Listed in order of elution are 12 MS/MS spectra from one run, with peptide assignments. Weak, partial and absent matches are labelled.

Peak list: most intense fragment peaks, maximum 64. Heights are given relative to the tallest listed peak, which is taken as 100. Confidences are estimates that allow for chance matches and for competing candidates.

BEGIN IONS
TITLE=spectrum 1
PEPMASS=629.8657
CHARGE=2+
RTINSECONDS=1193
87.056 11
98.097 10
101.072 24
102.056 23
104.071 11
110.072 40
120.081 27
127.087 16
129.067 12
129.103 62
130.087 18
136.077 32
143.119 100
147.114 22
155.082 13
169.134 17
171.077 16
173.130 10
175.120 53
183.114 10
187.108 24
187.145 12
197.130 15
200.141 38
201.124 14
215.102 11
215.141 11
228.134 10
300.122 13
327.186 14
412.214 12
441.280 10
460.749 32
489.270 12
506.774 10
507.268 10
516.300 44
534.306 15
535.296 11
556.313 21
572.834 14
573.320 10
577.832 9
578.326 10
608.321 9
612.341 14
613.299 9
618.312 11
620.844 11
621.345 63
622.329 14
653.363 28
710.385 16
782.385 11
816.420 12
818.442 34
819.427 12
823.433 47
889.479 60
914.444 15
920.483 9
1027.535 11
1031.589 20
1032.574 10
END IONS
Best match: NLK(+14.02)ASLENSLR (90%)
Calculated mass: 1257.7041 Da; Bonds covered: 7 of 10
What each peak is: a1 = 87.056, immonium E = 102.056, y1 = 175.120, a2 = 200.141, b2 = 228.134, b4 = 441.280, y4 = 489.270, y9 2+ = 516.300, y10 2+ = 572.834, y5 = 618.312, prec-H2O 2+ = 620.844, prec-NH3 2+ = 621.345, y7 = 818.442, y8 = 889.479, y9 = 1031.589

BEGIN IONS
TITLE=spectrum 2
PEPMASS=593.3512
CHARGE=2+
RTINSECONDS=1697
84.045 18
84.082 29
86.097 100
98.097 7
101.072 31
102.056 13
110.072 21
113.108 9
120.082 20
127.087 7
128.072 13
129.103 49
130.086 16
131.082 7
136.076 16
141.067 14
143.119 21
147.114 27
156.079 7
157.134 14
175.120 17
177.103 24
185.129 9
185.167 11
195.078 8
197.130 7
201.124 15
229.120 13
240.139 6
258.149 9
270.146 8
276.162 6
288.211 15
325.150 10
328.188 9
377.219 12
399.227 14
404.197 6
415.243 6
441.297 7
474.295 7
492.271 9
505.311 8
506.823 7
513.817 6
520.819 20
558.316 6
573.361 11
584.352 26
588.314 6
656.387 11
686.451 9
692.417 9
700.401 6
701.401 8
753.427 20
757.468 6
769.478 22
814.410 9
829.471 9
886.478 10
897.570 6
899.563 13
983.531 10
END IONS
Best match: GTQGK(+27.99)IVDLVK (75%)
What each peak is: immonium Q-NH3 = 84.045, immonium K-NH3 = 84.082, immonium L/I = 86.097, immonium Q = 101.072, y1-H2O = 129.103, y1-NH3 = 130.086, a2 = 131.082, b2-H2O = 141.067, y1 = 147.114, internal IVD = 328.188, y4 = 474.295, y9-H2O 2+ = 505.311, y5 = 573.361, y6 = 686.451, y8 = 899.563

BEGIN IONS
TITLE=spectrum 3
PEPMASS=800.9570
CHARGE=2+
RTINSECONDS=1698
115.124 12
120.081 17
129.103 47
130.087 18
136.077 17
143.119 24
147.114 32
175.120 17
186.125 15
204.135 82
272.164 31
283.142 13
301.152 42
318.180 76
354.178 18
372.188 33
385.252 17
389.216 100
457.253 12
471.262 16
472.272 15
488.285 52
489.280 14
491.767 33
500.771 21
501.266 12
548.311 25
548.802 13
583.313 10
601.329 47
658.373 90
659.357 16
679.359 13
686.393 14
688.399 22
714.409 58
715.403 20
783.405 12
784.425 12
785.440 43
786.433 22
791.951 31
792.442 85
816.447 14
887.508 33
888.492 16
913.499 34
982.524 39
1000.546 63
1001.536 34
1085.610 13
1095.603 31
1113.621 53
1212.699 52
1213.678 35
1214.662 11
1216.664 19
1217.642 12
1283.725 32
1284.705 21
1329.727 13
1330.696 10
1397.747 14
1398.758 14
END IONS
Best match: K(+14.02)ELSEIAQSIVANGK (70%); KE(+14.02)LSEIAQSIVANGK (20%)
Positional isomers that this scan does not fully resolve.
What each peak is under the best match: a1 = 115.124, y1-H2O = 129.103, y1-NH3 = 130.087, y1 = 147.114, y2-H2O = 186.125, y2 = 204.135, b2 = 272.164, y3-NH3 = 301.152, y3 = 318.180, y4-NH3 = 372.188, b3 = 385.252, y4 = 389.216, b8 2+ = 457.253, y5-NH3 = 471.262, b4 = 472.272, y5 = 488.285, b9-H2O 2+ = 491.767, b9 2+ = 500.771, b10-H2O 2+ = 548.311, b10-NH3 2+ = 548.802, b5-H2O = 583.313, b5 = 601.329, y7 = 688.399, b6 = 714.409, b7 = 785.440, prec-H2O 2+ = 791.951, prec-NH3 2+ = 792.442, y8 = 816.447, y9 = 887.508, b8 = 913.499, b9-H2O = 982.524, b9 = 1000.546, b10-H2O = 1095.603, b10 = 1113.621, b11 = 1212.699, y12 = 1216.664, b12 = 1283.725, y13 = 1329.727, b13 = 1397.747, b13 13C = 1398.758

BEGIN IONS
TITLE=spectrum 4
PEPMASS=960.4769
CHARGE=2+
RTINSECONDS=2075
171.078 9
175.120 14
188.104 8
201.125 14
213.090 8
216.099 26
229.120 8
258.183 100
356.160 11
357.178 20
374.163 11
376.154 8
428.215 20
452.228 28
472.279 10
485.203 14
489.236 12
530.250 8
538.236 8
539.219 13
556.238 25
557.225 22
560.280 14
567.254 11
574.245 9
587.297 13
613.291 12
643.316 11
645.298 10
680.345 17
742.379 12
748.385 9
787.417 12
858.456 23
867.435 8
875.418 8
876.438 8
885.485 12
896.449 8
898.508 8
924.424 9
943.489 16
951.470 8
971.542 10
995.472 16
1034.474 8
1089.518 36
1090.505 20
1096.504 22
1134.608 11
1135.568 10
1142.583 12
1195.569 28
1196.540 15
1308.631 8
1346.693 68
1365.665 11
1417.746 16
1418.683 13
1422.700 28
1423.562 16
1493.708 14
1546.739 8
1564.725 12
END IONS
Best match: unknown

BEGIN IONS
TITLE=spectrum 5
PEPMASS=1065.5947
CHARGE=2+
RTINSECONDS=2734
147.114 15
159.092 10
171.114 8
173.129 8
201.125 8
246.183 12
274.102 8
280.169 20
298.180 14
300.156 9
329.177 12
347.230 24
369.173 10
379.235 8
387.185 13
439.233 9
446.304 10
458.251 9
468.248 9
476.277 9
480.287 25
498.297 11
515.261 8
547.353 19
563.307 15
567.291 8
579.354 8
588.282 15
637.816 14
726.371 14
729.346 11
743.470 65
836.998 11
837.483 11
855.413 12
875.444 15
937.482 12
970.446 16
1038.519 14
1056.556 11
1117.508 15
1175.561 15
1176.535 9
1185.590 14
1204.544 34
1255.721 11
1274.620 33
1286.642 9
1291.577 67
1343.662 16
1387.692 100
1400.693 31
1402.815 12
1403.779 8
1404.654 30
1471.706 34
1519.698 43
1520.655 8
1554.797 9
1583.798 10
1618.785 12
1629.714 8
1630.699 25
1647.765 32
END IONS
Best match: AAWEAGK(+14.02)FGNEVIPVTVTVK (80%); AAWE(+14.02)AGKFGNEVIPVTVTVK (5%)
Positional isomers that this scan does not fully resolve.
What each peak is under the best match: y1 = 147.114, immonium W = 159.092, y2 = 246.183, internal PVT-H2O = 280.169, internal PVT = 298.180, y3 = 347.230, y4 = 446.304, internal PVTVT = 498.297, y5 = 547.353, b11 2+ = 588.282, b12 2+ = 637.816, y7 = 743.470, y16 2+ = 836.998, b8 = 875.444, b11 = 1175.561, y12 = 1255.721, b12 = 1274.620, b13 = 1387.692, y13 = 1402.815, b15 = 1583.798

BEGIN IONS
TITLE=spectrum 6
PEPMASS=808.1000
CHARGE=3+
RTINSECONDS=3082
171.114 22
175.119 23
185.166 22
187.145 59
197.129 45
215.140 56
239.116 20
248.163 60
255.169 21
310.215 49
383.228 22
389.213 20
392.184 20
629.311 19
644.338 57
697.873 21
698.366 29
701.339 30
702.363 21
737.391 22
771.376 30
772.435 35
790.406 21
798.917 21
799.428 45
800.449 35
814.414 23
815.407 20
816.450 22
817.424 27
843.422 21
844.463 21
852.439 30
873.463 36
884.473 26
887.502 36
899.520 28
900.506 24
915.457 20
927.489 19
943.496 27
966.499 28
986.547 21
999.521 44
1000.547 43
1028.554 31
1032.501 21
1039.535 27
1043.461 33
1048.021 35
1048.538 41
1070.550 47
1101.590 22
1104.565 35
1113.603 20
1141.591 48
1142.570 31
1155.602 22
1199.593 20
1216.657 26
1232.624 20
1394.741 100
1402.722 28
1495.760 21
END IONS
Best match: LTLYDIAHTPGVAADLSH(+57.02)IETK (65%); LTLYDIAHTPGVAADLSHIE(+57.02)TK (5%)
Positional isomers that this scan does not fully resolve.
What each peak is under the best match: internal VA = 171.114, a2 = 187.145, b2-H2O = 197.129, b2 = 215.140, internal HT = 239.116, y2 = 248.163, b3-H2O = 310.215, internal LYD = 392.184, y13 2+ = 697.873, b7-H2O = 772.435, b16-H2O 2+ = 817.424, y16-H2O 2+ = 843.422, y16 2+ = 852.439, y7 = 884.473, b8 = 927.489, y18 2+ = 966.499, y8 = 999.521, a9 = 1000.547, b9 = 1028.554, y19 2+ = 1048.021, y9 = 1070.550, y20 2+ = 1104.565, y10 = 1141.591, y13 = 1394.741, y14 = 1495.760

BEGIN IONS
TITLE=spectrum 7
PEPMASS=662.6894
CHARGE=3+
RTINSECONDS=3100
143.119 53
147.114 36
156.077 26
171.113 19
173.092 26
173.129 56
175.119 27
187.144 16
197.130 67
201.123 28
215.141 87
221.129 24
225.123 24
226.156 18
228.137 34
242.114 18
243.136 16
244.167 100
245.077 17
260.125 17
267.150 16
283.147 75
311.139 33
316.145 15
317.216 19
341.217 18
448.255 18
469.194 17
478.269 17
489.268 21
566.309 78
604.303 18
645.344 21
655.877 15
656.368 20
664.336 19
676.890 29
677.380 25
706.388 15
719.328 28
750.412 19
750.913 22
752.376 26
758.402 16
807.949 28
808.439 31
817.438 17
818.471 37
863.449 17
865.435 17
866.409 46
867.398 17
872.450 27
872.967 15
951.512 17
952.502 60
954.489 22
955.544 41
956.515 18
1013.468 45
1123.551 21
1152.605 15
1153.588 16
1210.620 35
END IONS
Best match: ELEDFK(+27.99)LQHGSILGFPK (90%)
Calculated mass: 1985.0258 Da; Bonds covered: 9 of 16
What each peak is: y1 = 147.114, a2 = 215.141, b2-H2O = 225.123, y2-H2O = 226.156, b2 = 243.136, y2 = 244.167, y4 = 448.255, b4-H2O = 469.194, y9 2+ = 478.269, y12 2+ = 676.890, y13 2+ = 750.412, y13 2+ 13C = 750.913, y14 2+ = 807.949, y8 = 818.471, y15-H2O 2+ = 863.449, y15 2+ = 872.450, y9 = 955.544

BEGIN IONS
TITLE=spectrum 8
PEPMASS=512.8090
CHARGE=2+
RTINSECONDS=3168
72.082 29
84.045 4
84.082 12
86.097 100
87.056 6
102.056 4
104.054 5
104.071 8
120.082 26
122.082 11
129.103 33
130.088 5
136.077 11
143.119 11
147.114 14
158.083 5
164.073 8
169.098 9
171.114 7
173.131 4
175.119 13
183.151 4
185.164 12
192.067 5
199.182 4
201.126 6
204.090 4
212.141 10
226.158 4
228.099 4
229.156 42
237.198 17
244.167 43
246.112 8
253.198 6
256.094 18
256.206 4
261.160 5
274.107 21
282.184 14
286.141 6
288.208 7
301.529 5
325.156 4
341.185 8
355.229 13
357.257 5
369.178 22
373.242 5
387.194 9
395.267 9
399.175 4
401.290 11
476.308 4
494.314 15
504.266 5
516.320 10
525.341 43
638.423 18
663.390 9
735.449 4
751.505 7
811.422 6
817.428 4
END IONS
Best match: (+27.99)-TGSLLPALPK (85%)
Calculated mass: 1023.5964 Da; Bonds covered: 6 of 9
What each peak is: immonium K-NH3 = 84.082, immonium L/I = 86.097, a1 = 102.056, y1-H2O = 129.103, y1-NH3 = 130.088, y1 = 147.114, y2-H2O = 226.158, y2 = 244.167, a3 = 246.112, b3-H2O = 256.094, b3 = 274.107, internal LPA = 282.184, y3 = 357.257, b4-H2O = 369.178, b4 = 387.194, internal LLPA = 395.267, y5 = 525.341, y6 = 638.423, y7 = 751.505

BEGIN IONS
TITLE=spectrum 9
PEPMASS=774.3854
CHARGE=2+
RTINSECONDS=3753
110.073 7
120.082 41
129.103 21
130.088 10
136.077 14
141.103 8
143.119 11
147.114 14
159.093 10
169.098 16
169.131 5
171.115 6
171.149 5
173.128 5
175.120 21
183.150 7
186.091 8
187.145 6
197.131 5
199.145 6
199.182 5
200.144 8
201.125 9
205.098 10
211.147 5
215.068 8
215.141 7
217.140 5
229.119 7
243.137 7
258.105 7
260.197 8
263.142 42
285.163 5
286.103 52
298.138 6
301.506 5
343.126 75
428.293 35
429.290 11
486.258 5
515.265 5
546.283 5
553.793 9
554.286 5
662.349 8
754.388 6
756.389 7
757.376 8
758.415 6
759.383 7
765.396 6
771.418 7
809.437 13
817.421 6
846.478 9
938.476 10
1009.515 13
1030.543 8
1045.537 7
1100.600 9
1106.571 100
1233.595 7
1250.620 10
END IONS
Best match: (+27.99)-GEAGVPAEFSIWTR (85%)
Calculated mass: 1546.7416 Da; Bonds covered: 8 of 13
What each peak is: immonium F = 120.082, internal PA-CO = 141.103, immonium W = 159.093, internal PA = 169.098, internal SI-CO = 173.128, y1 = 175.120, internal VP = 197.131, internal SI = 201.125, b2 = 215.068, a3 = 258.105, b3 = 286.103, b4 = 343.126, y9 2+ = 553.793, y6 = 809.437, y7 = 938.476, y8 = 1009.515, y9 = 1106.571

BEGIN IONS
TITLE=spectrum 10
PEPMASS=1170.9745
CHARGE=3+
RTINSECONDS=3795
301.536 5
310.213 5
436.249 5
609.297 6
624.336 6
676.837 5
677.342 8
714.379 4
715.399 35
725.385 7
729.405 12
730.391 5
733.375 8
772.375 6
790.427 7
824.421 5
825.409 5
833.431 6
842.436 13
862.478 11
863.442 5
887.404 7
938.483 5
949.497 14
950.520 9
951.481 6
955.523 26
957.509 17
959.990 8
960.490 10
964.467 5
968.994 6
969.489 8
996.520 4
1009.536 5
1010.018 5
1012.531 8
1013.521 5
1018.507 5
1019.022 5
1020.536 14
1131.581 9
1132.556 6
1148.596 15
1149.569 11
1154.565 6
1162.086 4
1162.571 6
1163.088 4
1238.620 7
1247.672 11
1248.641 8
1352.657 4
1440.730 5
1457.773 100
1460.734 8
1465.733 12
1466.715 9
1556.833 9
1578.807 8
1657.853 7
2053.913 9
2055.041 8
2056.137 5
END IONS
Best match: IK(+14.02)QESNQIGPEGGILSSTTVPLVQASFPEGALTK (25%); IKQE(+14.02)SNQIGPEGGILSSTTVPLVQASFPEGALTK (10%)
Positional isomers that this scan does not fully resolve.
What each peak is under the best match: internal VPL = 310.213, y12 2+ = 624.336, b13 2+ = 676.837, b13 2+ 13C = 677.342, b6 = 714.379, y7 = 715.399, y14 2+ = 729.405, b14 2+ = 733.375, b7-H2O = 824.421, b7-NH3 = 825.409, b16 2+ = 833.431, b7 = 842.436, y8 = 862.478, b8-NH3 = 938.483, y9 = 949.497, b8 = 955.523, b19-H2O 2+ = 968.994, b19-NH3 2+ = 969.489, b9 = 1012.531, b20-NH3 2+ = 1019.022, y10 = 1020.536, y11-NH3 = 1131.581, y11 = 1148.596, b11 = 1238.620, y12 = 1247.672, b13 = 1352.657, y14 = 1457.773

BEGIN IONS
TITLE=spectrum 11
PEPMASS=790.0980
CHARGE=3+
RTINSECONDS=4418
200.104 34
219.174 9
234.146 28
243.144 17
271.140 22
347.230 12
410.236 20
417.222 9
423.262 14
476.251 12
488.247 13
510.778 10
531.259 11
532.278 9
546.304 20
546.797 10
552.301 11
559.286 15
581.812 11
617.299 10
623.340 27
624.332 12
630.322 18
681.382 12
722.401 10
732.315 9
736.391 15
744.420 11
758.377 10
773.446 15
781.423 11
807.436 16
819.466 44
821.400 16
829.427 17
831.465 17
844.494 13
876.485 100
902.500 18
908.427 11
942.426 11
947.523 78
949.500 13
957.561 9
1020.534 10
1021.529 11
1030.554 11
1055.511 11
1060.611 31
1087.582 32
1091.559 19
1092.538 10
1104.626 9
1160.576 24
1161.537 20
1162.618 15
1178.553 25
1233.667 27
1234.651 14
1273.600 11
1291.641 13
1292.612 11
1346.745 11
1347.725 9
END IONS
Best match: N(+0.98)AQMAQSPILLLGGAASTLLQNR (55%); NAQMAQ(+0.98)SPILLLGGAASTLLQNR (5%)
Positional isomers that this scan does not fully resolve.
What each peak is under the best match: y3 = 417.222, y7 = 831.465, y8 = 902.500, b9 = 942.426, y10 = 1030.554, b10 = 1055.511, y11 = 1087.582

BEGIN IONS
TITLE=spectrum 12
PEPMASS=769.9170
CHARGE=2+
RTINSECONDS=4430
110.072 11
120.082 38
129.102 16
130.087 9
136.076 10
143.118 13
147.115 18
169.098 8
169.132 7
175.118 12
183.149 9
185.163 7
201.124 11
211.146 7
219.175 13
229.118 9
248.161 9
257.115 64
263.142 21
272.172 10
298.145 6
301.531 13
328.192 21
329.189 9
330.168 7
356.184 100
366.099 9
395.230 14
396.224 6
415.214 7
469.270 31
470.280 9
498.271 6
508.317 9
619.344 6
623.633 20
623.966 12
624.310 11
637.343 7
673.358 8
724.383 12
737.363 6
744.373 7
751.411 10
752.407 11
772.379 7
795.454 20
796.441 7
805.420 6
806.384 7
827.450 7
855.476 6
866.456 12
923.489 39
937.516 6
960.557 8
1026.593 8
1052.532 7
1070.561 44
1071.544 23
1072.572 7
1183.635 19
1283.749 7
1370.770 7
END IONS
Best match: (+27.99)-EVVIFGAASELFTK (90%)
Calculated mass: 1537.8028 Da; Bonds covered: 11 of 13
What each peak is: immonium F = 120.082, y1-H2O = 129.102, y1-NH3 = 130.087, y1 = 147.115, a2 = 229.118, y2 = 248.161, b2 = 257.115, a3 = 328.192, internal SEL = 330.168, b3 = 356.184, y3 = 395.230, b4 = 469.270, y4 = 508.317, y5-H2O = 619.344, y5 = 637.343, b6 = 673.358, y6 = 724.383, y8 = 866.456, y9 = 923.489, y10-H2O = 1052.532, y10 = 1070.561, y11 = 1183.635

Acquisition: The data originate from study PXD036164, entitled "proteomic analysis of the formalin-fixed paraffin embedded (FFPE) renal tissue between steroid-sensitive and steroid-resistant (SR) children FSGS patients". Sample species: Homo sapiens. Recorded for this sample: material: kidney biopsy, formalin-fixed paraffin-embedded; clinical group: focal segmental glomerulosclerosis (children). The digest was prepared with trypsin. Fragment spectra were generated by HCD and measured on Q Exactive HF.